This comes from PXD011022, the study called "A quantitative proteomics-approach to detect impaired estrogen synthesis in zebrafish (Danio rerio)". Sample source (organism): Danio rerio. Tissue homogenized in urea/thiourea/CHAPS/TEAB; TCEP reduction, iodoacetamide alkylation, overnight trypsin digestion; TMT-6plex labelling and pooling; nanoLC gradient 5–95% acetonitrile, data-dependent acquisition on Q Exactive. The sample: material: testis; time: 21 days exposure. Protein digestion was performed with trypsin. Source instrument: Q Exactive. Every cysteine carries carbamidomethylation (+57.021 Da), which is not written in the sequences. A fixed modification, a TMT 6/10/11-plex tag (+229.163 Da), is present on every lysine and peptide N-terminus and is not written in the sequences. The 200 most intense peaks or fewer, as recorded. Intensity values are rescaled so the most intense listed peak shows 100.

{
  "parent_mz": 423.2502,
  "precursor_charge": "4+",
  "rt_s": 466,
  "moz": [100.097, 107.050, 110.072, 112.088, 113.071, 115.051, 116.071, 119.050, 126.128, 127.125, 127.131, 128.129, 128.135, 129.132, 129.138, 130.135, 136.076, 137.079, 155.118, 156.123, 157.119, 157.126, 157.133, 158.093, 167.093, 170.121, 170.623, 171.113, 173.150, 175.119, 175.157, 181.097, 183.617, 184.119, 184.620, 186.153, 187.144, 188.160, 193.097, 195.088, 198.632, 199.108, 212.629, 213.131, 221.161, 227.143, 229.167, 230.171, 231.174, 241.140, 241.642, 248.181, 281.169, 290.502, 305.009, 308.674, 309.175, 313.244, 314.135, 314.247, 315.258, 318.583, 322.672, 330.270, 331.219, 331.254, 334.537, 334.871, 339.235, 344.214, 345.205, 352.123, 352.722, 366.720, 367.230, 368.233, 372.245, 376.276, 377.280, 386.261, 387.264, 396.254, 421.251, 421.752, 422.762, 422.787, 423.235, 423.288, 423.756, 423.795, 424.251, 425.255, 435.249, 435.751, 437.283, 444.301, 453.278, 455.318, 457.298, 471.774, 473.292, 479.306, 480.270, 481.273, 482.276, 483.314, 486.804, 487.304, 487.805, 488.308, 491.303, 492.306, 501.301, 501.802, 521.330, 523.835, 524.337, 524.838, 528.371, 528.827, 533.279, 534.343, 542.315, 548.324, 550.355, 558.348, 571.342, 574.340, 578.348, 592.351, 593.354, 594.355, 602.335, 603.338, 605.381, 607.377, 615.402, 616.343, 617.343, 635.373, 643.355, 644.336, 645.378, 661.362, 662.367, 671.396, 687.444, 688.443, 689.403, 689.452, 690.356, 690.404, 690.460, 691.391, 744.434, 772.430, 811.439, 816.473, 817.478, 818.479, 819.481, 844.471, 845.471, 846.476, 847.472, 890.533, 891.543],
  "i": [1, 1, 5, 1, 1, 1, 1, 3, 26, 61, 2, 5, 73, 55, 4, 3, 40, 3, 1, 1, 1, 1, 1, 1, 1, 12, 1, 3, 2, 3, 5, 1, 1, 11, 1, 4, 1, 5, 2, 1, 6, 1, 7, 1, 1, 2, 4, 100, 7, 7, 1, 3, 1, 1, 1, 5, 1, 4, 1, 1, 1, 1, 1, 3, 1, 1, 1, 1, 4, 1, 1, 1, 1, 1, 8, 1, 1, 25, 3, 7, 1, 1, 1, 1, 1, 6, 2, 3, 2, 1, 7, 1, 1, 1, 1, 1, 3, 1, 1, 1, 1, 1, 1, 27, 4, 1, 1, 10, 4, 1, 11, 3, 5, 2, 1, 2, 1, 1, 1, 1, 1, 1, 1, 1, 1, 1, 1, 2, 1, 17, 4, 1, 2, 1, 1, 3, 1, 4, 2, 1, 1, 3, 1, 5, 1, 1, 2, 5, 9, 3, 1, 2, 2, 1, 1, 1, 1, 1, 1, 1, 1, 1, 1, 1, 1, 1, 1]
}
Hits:
1. HGGYKPTDK (very strong)
Modified residues: only the fixed ones
Elemental formula: C68[13C]12H127N16[15N]3O20
Mass error: -6.0 ppm
Explained intensity: 77%
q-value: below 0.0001
Observed mass: 1688.972 Da
Stretches of unproven order: none
Labelled peaks:
376.276,y1
491.303,y2
592.351,y3
689.403,y4
345.205,y4 2+
523.835,y5 2+
367.230,b1
184.119,b1 2+
212.629,b2 2+
481.273,b3
241.140,b3 2+
644.336,b4
322.672,b4 2+
501.301,b5 2+
334.537,b5 3+
473.292,y2-H2O
574.340,y3-H2O
671.396,y4-H2O
339.235,a1
396.254,a2
453.278,a3
616.343,a4
115.051,internal-GG
171.113,internal-PT-CO
181.097,internal-PT-H2O
199.108,internal-PT
314.135,internal-PTD
455.318,internal-KP
521.330,internal-YK
578.348,internal-GYK
635.373,internal-GGYK
110.072,H immonium
136.076,Y immonium
230.171,cleaved tag
126.128,reporter ion
127.125,reporter ion
127.131,reporter ion
128.129,reporter ion
128.135,reporter ion
129.132,reporter ion
129.138,reporter ion
130.135,reporter ion
137.079,Y immonium 13C
184.620,b1 2+ 13C
213.131,b2 2+ 13C
231.174,cleaved tag 13C
241.642,b3 2+ 13C
334.871,b5 3+ 13C
368.233,b1 13C
377.280,y1 13C
482.276,b3 13C
492.306,y2 13C
501.802,b5 2+ 13C
524.337,y5 2+ 13C
524.838,y5 2+ 13C2
593.354,y3 13C
594.355,y3 13C2
617.343,a4 13C
690.404,y4 13C